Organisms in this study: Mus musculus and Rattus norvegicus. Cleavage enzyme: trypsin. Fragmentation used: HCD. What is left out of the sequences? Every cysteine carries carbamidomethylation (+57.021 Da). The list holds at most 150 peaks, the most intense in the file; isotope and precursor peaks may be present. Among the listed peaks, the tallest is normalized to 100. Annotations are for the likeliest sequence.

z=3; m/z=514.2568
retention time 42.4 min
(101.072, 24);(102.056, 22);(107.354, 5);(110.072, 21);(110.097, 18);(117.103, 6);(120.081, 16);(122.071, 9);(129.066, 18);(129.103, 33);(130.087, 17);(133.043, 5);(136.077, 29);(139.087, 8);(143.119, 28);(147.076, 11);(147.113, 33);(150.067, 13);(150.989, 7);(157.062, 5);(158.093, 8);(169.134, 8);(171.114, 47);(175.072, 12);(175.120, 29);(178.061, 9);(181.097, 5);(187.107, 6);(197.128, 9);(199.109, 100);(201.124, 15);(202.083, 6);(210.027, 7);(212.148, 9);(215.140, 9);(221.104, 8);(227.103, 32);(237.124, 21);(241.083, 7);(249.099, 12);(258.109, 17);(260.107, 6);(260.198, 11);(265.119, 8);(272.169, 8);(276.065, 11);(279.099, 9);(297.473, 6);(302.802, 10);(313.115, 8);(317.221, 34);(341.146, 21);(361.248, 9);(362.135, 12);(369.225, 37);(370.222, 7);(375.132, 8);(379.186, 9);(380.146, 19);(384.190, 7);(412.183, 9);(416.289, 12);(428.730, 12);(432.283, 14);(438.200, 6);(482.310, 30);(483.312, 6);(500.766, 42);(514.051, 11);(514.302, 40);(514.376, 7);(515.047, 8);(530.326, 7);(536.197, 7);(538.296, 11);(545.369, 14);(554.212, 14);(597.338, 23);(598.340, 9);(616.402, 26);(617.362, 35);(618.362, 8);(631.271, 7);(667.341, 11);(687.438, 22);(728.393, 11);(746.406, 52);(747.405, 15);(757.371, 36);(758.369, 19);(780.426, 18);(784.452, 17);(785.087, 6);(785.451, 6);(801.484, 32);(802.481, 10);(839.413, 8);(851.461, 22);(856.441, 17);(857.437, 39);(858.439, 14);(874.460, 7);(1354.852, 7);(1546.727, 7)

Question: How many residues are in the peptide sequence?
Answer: Residue count: 14.

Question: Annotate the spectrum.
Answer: 147.113 y1, 260.198 y2, 317.221 y3, 416.289 y4, 530.326 y5, 617.362 y6, 746.406 y7, 874.460 y8, 175.072 b2, 554.212 b5, 129.103 y1-H2O, 130.087 y1-NH3, 728.393 y7-H2O, 857.437 y8-NH3, 428.730 y8-H2O²⁺, 157.062 b2-H2O, 258.109 b3-H2O, 536.197 b5-H2O, 147.076 a2, 362.135 int(TYD-H2O), 380.146 int(TYD), 101.072 Q immonium, 102.056 E immonium, 136.077 Y immonium, 618.362 y6 13C, 747.405 y7 13C, 858.439 y8-NH3 13C

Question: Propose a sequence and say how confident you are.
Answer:
1. SSTYDLQESNVGLK, probability 0.99

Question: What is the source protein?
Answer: Septin (Septin6, A0A8I6AA08, Rattus norvegicus), residues 83 to 96.

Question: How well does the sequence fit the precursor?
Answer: Taking 514.2545 as the calculated m/z, the error equals +4.5 ppm.

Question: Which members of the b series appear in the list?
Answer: b2 and b5.

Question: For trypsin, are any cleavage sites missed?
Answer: No site was missed.